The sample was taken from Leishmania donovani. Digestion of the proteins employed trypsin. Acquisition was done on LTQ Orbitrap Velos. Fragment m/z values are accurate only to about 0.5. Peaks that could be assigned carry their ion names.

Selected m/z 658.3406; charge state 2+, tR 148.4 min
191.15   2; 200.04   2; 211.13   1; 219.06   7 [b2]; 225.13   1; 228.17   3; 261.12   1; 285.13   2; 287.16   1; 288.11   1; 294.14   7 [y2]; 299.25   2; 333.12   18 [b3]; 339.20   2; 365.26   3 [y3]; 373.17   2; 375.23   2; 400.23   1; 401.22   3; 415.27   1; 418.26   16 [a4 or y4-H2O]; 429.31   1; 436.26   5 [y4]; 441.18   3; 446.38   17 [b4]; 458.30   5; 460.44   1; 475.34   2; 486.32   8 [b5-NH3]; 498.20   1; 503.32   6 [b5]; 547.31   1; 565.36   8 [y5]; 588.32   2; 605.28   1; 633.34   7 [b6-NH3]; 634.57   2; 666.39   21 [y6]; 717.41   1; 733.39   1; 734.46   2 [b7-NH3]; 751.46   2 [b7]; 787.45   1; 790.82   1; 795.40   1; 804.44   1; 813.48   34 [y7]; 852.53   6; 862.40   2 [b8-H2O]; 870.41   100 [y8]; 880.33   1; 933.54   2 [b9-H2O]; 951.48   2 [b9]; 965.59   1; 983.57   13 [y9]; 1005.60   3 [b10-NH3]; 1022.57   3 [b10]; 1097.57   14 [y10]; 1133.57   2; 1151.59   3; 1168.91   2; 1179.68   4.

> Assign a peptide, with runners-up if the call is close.
FANLGFTEAAFK (confident, 99%)

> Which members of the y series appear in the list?
y2, y3, y4, y5, y6, y7, y8, y9 and y10.

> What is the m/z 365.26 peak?
The peak at m/z 365.26 comes from y3, that is, the last 3 residues (AFK), charge 1+.